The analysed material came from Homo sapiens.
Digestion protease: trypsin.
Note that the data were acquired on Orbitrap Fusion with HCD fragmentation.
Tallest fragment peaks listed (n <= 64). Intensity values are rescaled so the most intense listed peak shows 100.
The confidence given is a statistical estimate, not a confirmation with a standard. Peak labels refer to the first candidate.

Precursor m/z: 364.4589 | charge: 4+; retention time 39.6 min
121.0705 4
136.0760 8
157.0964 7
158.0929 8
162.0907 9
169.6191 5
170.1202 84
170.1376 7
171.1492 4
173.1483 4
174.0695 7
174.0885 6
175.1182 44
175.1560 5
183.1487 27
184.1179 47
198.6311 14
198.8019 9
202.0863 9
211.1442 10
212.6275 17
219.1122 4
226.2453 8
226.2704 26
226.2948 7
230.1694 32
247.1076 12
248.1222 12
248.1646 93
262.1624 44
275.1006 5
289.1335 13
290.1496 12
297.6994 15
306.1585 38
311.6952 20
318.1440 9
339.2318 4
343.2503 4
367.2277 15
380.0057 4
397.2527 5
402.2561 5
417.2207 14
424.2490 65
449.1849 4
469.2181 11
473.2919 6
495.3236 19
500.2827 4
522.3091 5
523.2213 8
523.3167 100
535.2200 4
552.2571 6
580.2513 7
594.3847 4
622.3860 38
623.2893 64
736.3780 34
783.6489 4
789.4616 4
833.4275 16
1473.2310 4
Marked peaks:
175.1182 → y1 +R
306.1585 → y2 +M
469.2181 → y3 +Y
552.2571 → y4 +T(-h2o)
623.2893 → y5 +A
736.3780 → y6 +L
833.4275 → y7 +P
417.2207 → y7^2
367.2277 → b1 +(tmt)-H
184.1179 → b1^2
424.2490 → b2 +G
212.6275 → b2^2
523.3167 → b3 +V
262.1624 → b3^2
622.3860 → b4 +V
311.6952 → b4^2
158.0929 → y1-NH3
289.1335 → y2-NH3
339.2318 → a1
495.3236 → a3
157.0964 → internal GV
183.1487 → internal PL-CO
211.1442 → internal PL
219.1122 → internal T(-h2o)Y-CO
247.1076 → internal T(-h2o)Y
318.1440 → internal AT(-h2o)Y
449.1849 → internal AT(-h2o)YM
136.0760 → Imm-Y
230.1694 → tag ion
Peptide call: (tmt)-HGVVPLAT(-h2o)YMR
Est. probability: 0.90
Calculated monoisotopic mass: 1453.8067 Da
Precursor error: -0.1 ppm
Protein: Large ribosomal subunit protein eL21 (RPL21, P46778)
Species: Homo sapiens
Neutral mass: 1453.806 Da